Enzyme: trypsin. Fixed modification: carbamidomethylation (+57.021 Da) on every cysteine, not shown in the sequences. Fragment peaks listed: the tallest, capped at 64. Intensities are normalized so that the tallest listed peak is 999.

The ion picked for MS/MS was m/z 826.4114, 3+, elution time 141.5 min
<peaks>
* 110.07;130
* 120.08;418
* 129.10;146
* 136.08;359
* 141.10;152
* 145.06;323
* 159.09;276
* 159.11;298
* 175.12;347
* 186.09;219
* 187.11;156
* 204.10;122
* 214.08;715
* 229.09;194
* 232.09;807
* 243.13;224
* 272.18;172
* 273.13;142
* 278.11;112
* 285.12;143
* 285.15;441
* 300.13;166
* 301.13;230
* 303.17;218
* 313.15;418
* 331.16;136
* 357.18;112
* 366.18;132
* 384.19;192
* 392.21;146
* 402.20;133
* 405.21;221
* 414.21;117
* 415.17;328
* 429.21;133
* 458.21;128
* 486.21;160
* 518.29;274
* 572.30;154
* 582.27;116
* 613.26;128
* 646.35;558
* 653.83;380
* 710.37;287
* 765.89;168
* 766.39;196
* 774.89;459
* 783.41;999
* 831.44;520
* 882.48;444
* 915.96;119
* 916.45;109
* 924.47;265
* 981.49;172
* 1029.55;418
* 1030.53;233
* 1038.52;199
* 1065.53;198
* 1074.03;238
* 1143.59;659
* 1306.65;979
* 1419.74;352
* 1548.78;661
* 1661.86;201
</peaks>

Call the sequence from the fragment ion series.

The 3+ precursor at m/z 826.4114 corresponds to a neutral mass of 2476.212 Da.

Reading the y ions from the C-terminus, with water plus a proton (19.018) as the start:
y1 175.12: +156.10 = R
y3 405.21: +230.09 = a mass that would fit E + T, or M + V
y4 518.29: +113.08 = L/I
y5 646.35: +128.06 = Q
y6 783.41: +137.06 = H
y7 882.48: +99.07 = V
y8 1029.55: +147.07 = F
y9 1143.59: +114.04 = N
y10 1306.65: +163.06 = Y
y11 1419.74: +113.09 = L/I
y12 1548.78: +129.04 = E
y13 1661.86: +113.08 = L/I
Last y ion to MH+: 815.36 = an open gap

Reading from the N-terminal end, the b series starts at a proton (1.007):
b2 145.06: +144.05 = a mass that would fit G + S
b3 232.09: +87.03 = S
b4 331.16: +99.07 = V
b5 402.20: +71.04 = A

From b 402.20, y 1661.86 and the neutral mass: 414.17 = an open gap

Combined: <144.05>SVA<414.17>LELYNFVHQL<230.09>R. These steps give only the mass of each gap. L = Leu or Ile.

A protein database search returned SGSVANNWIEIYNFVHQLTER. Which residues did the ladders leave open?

Gap 144.05 -> SG (144.053)
Gap 414.17 -> NNW (414.165)
Gap 230.09 -> TE (230.090)
The peptide's calculated mass is 2476.214 Da.

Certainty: 0.99
Fragment ions:
| m/z | ion |
|---|---|
| 110.07 | imm H |
| 120.08 | imm F |
| 136.08 | imm Y |
| 145.06 | b2 |
| 159.09 | imm W |
| 159.11 | internal SV-CO |
| 175.12 | y1 |
| 186.09 | internal AN |
| 187.11 | internal SV |
| 204.10 | a3 |
| 214.08 | b3-H2O |
| 229.09 | internal NN |
| 232.09 | b3 |
| 243.13 | internal IE |
| 273.13 | internal NW-CO |
| 278.11 | internal YN |
| 285.15 | internal VAN |
| 300.13 | internal ANN |
| 301.13 | internal NW |
| 303.17 | a4 |
| 313.15 | b4-H2O |
| 331.16 | b4 |
| 384.19 | b5-H2O |
| 392.21 | y6(2+) |
| 402.20 | b5 |
| 405.21 | y3 |
| 414.21 | internal NWI |
| 415.17 | internal NNW |
| 429.21 | internal WIE |
| 486.21 | internal ANNW |
| 518.29 | y4 |
| 572.30 | y9(2+) |
| 613.26 | b7-NH3 |
| 646.35 | y5 |
| 653.83 | y10(2+) |
| 710.37 | y11(2+) |
| 765.89 | y12-H2O(2+) |
| 766.39 | y6-NH3 |
| 774.89 | y12(2+) |
| 783.41 | y6 |
| 831.44 | y13(2+) |
| 882.48 | y7 |
| 915.96 | y14-NH3(2+) |
| 916.45 | b16(2+) |
| 924.47 | y14(2+) |
| 981.49 | y15(2+) |
| 1029.55 | y8 |
| 1038.52 | y16(2+) |
| 1065.53 | y17-NH3(2+) |
| 1074.03 | y17(2+) |
| 1143.59 | y9 |
| 1306.65 | y10 |
| 1419.74 | y11 |
| 1548.78 | y12 |
| 1661.86 | y13 |